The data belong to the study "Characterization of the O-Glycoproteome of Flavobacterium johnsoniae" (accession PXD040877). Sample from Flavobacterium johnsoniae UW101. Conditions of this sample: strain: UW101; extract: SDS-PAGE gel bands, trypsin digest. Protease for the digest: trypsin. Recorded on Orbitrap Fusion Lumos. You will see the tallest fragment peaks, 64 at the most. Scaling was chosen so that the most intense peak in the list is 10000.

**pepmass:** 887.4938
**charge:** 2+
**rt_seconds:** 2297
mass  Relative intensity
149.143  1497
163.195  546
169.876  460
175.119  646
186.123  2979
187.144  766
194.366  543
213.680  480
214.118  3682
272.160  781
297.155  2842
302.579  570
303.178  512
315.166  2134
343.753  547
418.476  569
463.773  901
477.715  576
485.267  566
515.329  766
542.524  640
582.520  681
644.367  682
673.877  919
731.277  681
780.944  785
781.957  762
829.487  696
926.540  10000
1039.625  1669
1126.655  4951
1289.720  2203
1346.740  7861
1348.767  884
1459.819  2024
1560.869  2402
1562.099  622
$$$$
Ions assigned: 175.12 [y(1)], 186.12 [a(2)], 214.12 [b(2)], 272.16 [int TLG], 297.16 [b(3)-H2O], 303.18 [y(2)], 315.17 [b(3)], 463.77 [y(7)(2+)], 485.27 [b(5)], 515.33 [y(4)], 644.37 [y(5)], 673.88 [y(11)(2+)], 780.94 [y(13)(2+)], 829.49 [y(6)], 926.54 [y(7)], 1039.63 [y(8)], 1126.66 [y(9)], 1289.72 [y(10)], 1346.74 [y(11)], 1459.82 [y(12)], 1560.87 [y(13)]
Possible sequences:
* NVTLGYSLPK[Carbamidomethyl]ELVQR	0.90
Mods: carbamidomethylation on K10
Chemical formula: C79H132N22O24
Calculated mass: 1772.9785 Da
Error: -3.1 ppm
Matched intensity: 82%
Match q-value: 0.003
Protein: SusC-like TonB-dependent receptor (Fjoh_4814, A5FAF5)
Position in protein: 1027-1041
Protein's organism: Flavobacterium johnsoniae
Precursor neutral mass: 1772.973 Da
Residues whose order the peaks leave open: N1-V2, L12-V13